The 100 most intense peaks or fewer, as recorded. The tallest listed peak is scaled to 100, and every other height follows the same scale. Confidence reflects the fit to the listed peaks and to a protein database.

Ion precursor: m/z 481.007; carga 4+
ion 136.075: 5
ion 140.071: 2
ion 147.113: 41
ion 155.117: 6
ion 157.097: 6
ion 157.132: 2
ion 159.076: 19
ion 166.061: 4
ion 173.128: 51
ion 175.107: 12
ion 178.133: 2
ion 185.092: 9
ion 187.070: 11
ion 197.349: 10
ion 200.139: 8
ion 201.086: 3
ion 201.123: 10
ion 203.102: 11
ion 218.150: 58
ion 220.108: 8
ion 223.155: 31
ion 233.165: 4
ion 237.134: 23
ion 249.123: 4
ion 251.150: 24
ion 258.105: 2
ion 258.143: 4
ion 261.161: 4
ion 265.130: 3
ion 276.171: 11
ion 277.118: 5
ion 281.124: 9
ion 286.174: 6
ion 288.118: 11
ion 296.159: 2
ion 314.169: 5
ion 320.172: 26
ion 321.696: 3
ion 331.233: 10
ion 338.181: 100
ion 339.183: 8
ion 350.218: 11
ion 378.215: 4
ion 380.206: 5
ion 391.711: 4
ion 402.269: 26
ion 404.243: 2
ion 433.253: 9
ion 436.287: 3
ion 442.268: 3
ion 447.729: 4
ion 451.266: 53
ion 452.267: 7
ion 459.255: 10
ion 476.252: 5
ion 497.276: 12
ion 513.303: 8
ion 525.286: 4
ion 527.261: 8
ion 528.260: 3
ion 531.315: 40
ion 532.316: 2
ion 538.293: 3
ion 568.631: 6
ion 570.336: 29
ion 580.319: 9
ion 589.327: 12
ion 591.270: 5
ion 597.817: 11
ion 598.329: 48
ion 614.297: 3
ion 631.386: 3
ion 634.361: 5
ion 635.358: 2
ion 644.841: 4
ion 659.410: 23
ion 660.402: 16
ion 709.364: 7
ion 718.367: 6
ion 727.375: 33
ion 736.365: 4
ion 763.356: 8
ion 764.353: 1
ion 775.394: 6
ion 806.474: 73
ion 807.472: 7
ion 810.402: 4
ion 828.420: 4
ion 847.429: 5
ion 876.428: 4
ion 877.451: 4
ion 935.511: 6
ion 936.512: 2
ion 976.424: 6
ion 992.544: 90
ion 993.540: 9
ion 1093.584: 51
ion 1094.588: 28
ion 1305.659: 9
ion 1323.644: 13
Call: TVHIFETTGEFKEAIAK, 99%
Elemental formula: C88H137N21O27 | Theoretical neutral mass: 1919.9993 Da | Share of listed intensity explained: 84% | Protein: Thioredoxin domain-containing protein (SMACR_04684, A0A8S8ZNI7) | Location: 39-55 | Termini: one end was not made by the enzyme | Stretches of unproven order: T1-V2
Peak labels: 147.11: y1 | 159.08: internal TG | 173.13: a2 | 175.11: internal TT-CO | 185.09: internal TT-H2O | 187.07: internal GE | 200.14: y2-H2O | 201.09: internal EA | 201.12: b2 | 203.10: internal TT | 218.15: y2 | 223.16: internal HI-CO | 233.17: internal IF-CO | 237.13: internal VH | 249.12: internal FE-CO | 251.15: internal HI | 258.14: internal KE | 261.16: internal IF | 276.17: internal FK | 277.12: internal FE | 288.12: internal TGE | 296.16: internal EAI-H2O | 314.17: internal EAI | 320.17: b3-H2O | 321.70: y6-NH3++ | 331.23: y3 | 338.18: b3 | 339.18: b3 13C | 350.22: internal VHI | 402.27: y4 | 433.25: b4-H2O | 442.27: internal KEAI | 451.27: b4 | 452.27: b4 13C | 459.26: y8-H2O++ | 476.25: internal FKEA | 513.30: y5-H2O | 527.26: internal HIFE | 528.26: internal HIFE 13C | 531.32: y5 | 532.32: y5 13C | 538.29: y10-H2O++ | 568.63: b15+++ | 570.34: a5 | 580.32: b5-H2O | 597.82: y11++ | 598.33: b5 | 659.41: y6 | 709.36: b6-H2O | 727.38: b6 | 806.47: y7 | 807.47: y7 13C | 810.40: b7-H2O | 828.42: b7 | 935.51: y8 | 936.51: y8 13C | 992.54: y9 | 993.54: y9 13C | 1093.58: y10 | 1094.59: y10 13C | 1305.66: y12-H2O

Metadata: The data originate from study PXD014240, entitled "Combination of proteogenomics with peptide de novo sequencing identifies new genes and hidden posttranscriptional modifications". In terms of species, the sample is from Sordaria macrospora. Sample details: strain: R19027 (wild type); genotype: wild type; genome: PRJNA391581; material: mycelium; time: 7 days; medium: BMM liquid medium; method: trypsin digestion, pH 8. The peptides come from proteins digested with trypsin.